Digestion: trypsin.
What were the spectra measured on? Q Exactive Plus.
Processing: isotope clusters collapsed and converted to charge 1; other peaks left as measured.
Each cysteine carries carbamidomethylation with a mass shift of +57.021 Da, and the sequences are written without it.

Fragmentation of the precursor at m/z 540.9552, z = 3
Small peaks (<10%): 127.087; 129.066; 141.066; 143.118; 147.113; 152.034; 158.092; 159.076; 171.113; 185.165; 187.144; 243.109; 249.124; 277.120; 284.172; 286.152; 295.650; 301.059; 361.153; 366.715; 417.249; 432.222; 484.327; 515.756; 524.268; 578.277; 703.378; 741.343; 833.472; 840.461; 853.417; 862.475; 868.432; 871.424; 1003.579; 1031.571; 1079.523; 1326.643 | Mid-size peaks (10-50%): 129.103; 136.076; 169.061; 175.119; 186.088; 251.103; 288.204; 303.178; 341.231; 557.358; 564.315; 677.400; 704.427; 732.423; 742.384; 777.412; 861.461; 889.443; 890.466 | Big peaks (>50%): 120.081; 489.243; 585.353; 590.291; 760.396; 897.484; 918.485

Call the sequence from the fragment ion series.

A neutral mass of 1619.844 Da follows from the precursor at m/z 540.9552 with charge 3+.

y-ion ladder, read starting at the C-terminus, from H2O plus a proton (19.018):
y1 175.119: +156.101 = R
y2 303.178: +128.059 = Q
y3 432.222: +129.044 = E
y4 489.243: +57.021 = G
y5 590.291: +101.048 = T
y6 703.378: +113.087 = L/I
y7 760.396: +57.018 = G
y8 889.443: +129.047 = E
Intact peptide (MH+) less the final y ion: 731.41 = a gap (residues unknown)

The b series goes from the N-terminus, and its starting value is a proton (1.007):
b 341.231: +340.224 = a gap (residues unknown)
b 585.353: +244.122 = maybe F + P, or L/I + M; order not shown
b 732.423: +147.070 = F
b 861.461: +129.038 = E
b 918.485: +57.024 = G
b 1031.571: +113.086 = L/I

From these steps alone: <340.224><244.122>FEGLTGEQR. Leu and Ile weigh the same, so both are written L.

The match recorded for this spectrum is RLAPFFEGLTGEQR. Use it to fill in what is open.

340.224: RLA, 340.222 by calculation
244.122: PF, 244.121 by calculation
Whole peptide: calculated 1619.842 Da, measured 1619.844.

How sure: near certain
Ion assignments: 120.081 = immonium F; 127.087 = b2-NH3++; 141.066 = TG-H2O internal; 143.118 = GL-CO internal; 158.092 = y1-NH3+; 159.076 = TG internal; 171.113 = GL internal; 175.119 = y1+; 249.124 = FE-CO internal; 277.120 = FE internal; 284.172 = b5-H2O++; 286.152 = y2-NH3+; 295.650 = y5++; 303.178 = y2+; 341.231 = b3+; 366.715 = b6++; 432.222 = y3+; 489.243 = y4+; 557.358 = a5+; 585.353 = b5+; 590.291 = y5+; 703.378 = y6+; 704.427 = a6+; 732.423 = b6+; 742.384 = y7-H2O+; 760.396 = y7+; 833.472 = a7+; 861.461 = b7+; 871.424 = y8-H2O+; 889.443 = y8+; 918.485 = b8+; 1003.579 = a9+; 1031.571 = b9+